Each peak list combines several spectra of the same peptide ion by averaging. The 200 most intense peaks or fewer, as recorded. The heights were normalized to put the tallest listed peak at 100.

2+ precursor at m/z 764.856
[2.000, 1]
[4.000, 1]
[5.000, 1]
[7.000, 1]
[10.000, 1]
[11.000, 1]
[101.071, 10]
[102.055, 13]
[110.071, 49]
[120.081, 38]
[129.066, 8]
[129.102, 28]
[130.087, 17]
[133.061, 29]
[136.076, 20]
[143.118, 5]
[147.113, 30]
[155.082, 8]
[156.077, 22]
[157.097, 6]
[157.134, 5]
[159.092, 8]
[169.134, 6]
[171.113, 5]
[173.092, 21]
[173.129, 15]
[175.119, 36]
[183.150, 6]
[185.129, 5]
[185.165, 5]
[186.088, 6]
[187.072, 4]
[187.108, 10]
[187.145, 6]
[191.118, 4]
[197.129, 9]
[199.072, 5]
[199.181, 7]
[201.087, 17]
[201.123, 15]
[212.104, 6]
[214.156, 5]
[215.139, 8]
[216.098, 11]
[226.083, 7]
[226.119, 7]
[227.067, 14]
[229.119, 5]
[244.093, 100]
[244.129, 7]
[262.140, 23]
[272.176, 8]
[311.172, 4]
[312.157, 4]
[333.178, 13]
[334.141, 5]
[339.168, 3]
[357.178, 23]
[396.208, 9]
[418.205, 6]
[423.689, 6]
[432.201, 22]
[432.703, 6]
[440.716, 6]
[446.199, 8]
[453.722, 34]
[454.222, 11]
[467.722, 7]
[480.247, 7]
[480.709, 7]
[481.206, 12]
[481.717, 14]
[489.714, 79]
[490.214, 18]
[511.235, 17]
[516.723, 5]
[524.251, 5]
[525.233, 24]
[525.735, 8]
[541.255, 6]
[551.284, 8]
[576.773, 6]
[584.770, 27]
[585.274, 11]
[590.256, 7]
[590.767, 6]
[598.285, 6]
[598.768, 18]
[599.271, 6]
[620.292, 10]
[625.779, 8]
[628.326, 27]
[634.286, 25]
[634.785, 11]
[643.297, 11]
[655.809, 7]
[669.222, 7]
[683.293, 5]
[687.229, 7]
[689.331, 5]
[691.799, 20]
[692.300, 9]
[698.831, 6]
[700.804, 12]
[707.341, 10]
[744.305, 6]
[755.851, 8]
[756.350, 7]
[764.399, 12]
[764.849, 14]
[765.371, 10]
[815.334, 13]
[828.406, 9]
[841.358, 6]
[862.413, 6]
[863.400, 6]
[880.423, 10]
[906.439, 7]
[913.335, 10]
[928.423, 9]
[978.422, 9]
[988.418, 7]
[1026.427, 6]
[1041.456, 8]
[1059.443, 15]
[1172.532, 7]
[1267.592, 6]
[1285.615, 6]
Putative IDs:
1) DQLIAGVQDAFADK, carrying a potassium ion in place of a proton (+37.956 Da) at an undetermined site | 99%
Source protein: FKBP-type peptidyl-prolyl cis-trans isomerase FkpA (fkpA, P45523); Location: 77-90
Ion assignments: 244.093 -> b2, 120.081 -> imm(F), 147.113 -> y1, 129.102 -> y1-H2O, 262.140 -> y2, 357.178 -> b3, 130.087 -> y1-NH3, 1059.443 -> y10, 227.067 -> b2-NH3, 764.849 -> precursor++, 333.178 -> y3, 216.098 -> a2, 707.341 -> y13++, 101.071 -> imm(Q), 978.422 -> b9, 1041.456 -> y10-H2O, 551.284 -> y5, 755.851 -> precursor-H2O++, 244.129 -> y2-H2O, 480.247 -> y4, 687.229 -> y6-NH3, 988.418 -> y9, 1172.532 -> y11, 226.083 -> b2-H2O, 756.350 -> precursor-H2O++ 13C, 1267.592 -> b12, 1285.615 -> y12, 698.831 -> y13-NH3++, 334.141 -> int FAD, 339.168 -> b3-H2O

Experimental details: organism=Escherichia coli. Acquired with HCD fragmentation.